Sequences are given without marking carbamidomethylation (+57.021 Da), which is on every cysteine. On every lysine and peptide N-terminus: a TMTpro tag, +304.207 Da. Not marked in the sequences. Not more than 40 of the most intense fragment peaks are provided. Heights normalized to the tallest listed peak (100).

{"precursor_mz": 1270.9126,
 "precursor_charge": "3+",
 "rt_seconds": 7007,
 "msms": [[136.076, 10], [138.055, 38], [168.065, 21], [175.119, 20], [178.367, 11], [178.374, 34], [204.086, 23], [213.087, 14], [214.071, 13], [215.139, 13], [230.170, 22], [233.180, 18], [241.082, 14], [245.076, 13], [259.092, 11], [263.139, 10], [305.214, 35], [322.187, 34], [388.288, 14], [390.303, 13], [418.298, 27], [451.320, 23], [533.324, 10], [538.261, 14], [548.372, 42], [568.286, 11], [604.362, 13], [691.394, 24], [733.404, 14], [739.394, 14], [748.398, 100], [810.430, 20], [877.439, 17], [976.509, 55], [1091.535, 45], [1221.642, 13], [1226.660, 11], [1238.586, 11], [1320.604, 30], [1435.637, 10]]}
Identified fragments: 175.12 -> y_1; 241.08 -> int. EE-H2O; 245.08 -> int. DE; 259.09 -> int. EE; 305.21 -> intact tag; 322.19 -> y_2; 390.30 -> a_1; 418.30 -> b_1; 538.26 -> y_4; 604.36 -> b_3; 691.39 -> b_7^2+; 733.40 -> b_4; 748.40 -> y_6; 877.44 -> y_7; 976.51 -> y_8; 1091.54 -> y_9; 1320.60 -> y_11; 1435.64 -> y_12
First choice: LGEESKEPLS[Phospho]DEDEEDNDDVEPISEFR, fairly high, 95%
Mods: phosphorylation on S10 | Monoisotopic mass: 3809.7177 Da | Bonds covered: 13 of 26 | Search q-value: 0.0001 | Source protein: Methylosome subunit pICln (Clns1a, Q923F1) | Position in protein: 91-117 | Taxon: Mus musculus | Measured neutral mass: 3809.716 Da

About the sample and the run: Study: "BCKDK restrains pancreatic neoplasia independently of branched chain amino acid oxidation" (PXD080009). The sample originates from Mus musculus. The sample: material: pancreas tissue; extract: phosphopeptide enrichment (Fe-NTA). The proteins were cleaved with trypsin. The fragmentation method was HCD, and the measurements were made on Orbitrap Fusion Lumos.